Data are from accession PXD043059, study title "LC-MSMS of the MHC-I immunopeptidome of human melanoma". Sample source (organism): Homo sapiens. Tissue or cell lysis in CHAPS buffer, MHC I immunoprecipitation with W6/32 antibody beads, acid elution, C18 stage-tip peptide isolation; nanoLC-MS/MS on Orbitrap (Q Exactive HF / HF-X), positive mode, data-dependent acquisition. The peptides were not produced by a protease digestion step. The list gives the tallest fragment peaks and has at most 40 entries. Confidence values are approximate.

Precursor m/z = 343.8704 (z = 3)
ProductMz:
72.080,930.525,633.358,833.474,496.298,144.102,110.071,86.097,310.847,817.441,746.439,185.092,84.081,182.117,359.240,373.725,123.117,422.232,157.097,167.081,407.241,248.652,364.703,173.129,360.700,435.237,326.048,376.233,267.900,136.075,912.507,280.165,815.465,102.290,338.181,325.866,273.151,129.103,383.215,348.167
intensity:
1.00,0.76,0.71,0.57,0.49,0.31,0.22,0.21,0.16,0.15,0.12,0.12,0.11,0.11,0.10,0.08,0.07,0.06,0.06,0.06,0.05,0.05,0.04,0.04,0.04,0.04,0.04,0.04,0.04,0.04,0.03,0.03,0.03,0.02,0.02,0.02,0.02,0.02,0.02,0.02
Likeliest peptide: VPSLHHRAL
Reliability: 0.99
Modified residues: none
Theoretical neutral mass: 1028.5879 Da
Precursor mass error: +1.4 ppm
Explained intensity: 79%
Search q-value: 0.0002
Source protein: Mitochondrial import inner membrane translocase subunit Tim10 B (TIMM10B, Q9Y5J6)
Measured neutral mass: 1028.589 Da
Ion assignments: imm(V) (72.080), imm(L/I) (86.097), imm(H) (110.071), internal PS-CO (157.097), internal PS-H2O (167.081), internal PS (185.092), y4++ (248.652), y8+++ (310.847), internal SLH (338.181), y3+ (359.240), y6++ (373.725), internal PSLH (435.237), y4+ (496.298), y5+ (633.358), y6+ (746.439), y7-H2O+ (815.465), y7+ (833.474), y8-H2O+ (912.507), y8+ (930.525)